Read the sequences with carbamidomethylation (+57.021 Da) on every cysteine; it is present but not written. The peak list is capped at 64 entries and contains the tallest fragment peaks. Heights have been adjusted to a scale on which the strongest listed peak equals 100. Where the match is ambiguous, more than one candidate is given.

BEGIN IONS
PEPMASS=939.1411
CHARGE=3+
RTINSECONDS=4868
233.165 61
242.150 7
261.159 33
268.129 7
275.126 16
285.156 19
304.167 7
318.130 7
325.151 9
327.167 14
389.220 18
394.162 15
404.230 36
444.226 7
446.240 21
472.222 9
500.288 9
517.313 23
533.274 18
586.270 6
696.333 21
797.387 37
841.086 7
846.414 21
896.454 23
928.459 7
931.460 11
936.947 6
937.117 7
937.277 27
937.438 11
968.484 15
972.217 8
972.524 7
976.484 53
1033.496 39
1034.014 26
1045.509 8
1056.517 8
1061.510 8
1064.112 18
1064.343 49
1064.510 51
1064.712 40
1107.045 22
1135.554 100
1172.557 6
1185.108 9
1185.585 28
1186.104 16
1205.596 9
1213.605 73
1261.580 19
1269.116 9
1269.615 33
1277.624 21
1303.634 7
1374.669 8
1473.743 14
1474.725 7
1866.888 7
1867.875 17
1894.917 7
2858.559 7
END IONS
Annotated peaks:
y3	404.230
y4	533.274
y5	696.333
y6	797.387
y7	896.454
y16++	976.484
y17++	1033.496
y18++	1107.045
y19++	1135.554
y20++	1185.108
y21++	1213.605
y22++	1277.624
b2	261.159
b3	389.220
b4	446.240
b15++	846.414
y22-NH3++	1269.116
a2	233.165
internal LQ	242.150
internal QGV	285.156
internal VGF	304.167
internal TYE	394.162
y22-NH3++ isotope	1269.615
Matches:
1. FLQGVGFNPFQERGNNIVTYEWAK with an M+1 precursor 90%
PTMs: none
Elemental formula: C131H188N34O36
Calculated mass: 2813.3925 Da
Intensity explained: 55%
From protein: Helicase ARIP4 (RAD54L2, Q9Y4B4)
Position in protein: 683-706
Protein's organism: Homo sapiens
Measured neutral mass: 2814.401 Da (M+1 peak)
Order not shown by the fragments: F1-L2, P9-N15, N16-I17, W22-K24

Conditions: The sample analysed here came from Homo sapiens. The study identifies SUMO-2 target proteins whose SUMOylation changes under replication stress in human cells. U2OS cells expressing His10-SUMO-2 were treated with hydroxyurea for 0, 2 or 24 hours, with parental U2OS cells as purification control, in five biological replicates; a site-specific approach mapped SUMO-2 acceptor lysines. Sample details: strain: U2OS; treatment: hydroxyurea; time: 24 h; extract: His10-SUMO-2 conjugate purification (denaturing). The sample was digested using trypsin. The experiment used HCD for fragmentation.